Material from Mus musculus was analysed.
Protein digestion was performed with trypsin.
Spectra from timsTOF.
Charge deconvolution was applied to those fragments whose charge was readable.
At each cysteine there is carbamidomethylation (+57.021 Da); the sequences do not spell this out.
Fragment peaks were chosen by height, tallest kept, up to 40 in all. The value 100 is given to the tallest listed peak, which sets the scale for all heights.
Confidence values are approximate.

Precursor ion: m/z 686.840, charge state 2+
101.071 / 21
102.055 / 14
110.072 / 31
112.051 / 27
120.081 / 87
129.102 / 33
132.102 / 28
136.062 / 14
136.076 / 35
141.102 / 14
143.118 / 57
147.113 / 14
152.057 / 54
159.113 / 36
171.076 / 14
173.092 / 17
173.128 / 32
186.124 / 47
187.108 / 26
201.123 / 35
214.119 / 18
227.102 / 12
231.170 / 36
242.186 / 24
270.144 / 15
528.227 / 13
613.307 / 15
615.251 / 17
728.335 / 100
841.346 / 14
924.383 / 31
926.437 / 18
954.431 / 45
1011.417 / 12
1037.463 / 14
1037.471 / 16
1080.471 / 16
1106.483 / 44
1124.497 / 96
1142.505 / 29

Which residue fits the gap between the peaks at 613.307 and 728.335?
Subtraction gives 115.028, which matches the residue mass of aspartate (D) (115.027).

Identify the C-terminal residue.
The residue is leucine or isoleucine (L/I).

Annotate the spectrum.
101.07: imm(Q) | 102.06: imm(E) | 110.07: imm(H) | 120.08: imm(F) | 132.10: y1 | 159.11: int SV-CO | 173.13: a2 | 187.11: int SV | 201.12: b2 | 227.10: int PE | 231.17: y2 | 613.31: b5 | 728.34: b6 | 926.44: a8 | 954.43: b8 | 1037.47: b9-H2O | 1124.50: b10-H2O | 1142.51: b10

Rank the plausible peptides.
LSFQHDPETSVL (0.99)

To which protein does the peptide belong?
Neutral alpha-glucosidase AB (Ganab, Q8BHN3), residues 915 to 926.

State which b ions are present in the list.
b2, b5, b6, b8 and b10.

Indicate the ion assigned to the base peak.
What appears at m/z 728.335 is b6, namely the first 6 residues (LSFQHD), charge 1+.

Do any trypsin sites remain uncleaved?
None present.